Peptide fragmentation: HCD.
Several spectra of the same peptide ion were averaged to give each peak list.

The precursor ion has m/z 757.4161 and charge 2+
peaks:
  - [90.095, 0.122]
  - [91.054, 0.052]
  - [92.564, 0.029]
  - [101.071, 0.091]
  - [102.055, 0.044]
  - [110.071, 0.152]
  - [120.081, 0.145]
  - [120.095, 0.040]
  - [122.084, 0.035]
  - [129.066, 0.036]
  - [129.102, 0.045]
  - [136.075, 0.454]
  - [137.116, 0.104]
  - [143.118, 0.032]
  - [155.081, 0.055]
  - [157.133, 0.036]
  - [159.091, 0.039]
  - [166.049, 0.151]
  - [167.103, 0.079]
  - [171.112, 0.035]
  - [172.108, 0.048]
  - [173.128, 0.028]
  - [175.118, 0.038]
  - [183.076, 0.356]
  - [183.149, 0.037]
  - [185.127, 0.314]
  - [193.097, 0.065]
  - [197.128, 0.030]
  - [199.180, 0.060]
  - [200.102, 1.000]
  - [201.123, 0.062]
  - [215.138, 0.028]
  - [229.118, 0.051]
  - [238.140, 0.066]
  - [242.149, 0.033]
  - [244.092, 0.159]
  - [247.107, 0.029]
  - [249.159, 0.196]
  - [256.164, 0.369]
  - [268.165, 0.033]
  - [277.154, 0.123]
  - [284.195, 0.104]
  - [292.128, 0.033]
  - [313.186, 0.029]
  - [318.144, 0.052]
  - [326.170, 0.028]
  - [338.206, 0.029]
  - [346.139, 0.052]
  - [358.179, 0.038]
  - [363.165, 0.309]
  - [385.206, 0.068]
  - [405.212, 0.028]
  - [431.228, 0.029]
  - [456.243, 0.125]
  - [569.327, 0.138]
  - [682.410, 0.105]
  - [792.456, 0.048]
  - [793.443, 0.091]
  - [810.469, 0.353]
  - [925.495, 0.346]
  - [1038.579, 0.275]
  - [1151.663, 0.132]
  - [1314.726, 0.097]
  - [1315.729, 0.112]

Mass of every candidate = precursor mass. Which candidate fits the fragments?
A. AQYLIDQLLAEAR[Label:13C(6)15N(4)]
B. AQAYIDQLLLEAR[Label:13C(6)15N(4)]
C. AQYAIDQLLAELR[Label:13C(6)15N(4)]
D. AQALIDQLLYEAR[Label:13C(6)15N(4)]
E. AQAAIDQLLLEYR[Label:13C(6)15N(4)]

Answer: A

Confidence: 99%
Fragment assignments: 200.102: b2 | 136.075: immonium Y | 256.164: y2 | 183.076: b2-NH3 | 810.469: y7 | 925.495: y8 | 185.127: y1 | 363.165: b3 | 1038.579: y9 | 249.159: int YL-CO | 244.092: int DQ | 569.327: y5 | 1151.663: y10 | 456.243: y4 | 277.154: int YL | 1315.729: y11 M+1 | 682.410: y6 | 1314.726: y11 | 101.071: immonium Q | 793.443: y7-NH3 | 385.206: y3 | 201.123: int ID-CO | 346.139: b3-NH3 | 229.118: int ID | 792.456: y7-H2O | 172.108: a2 | 102.055: immonium E | 242.149: int QL | 292.128: int QY | 405.212: int QYL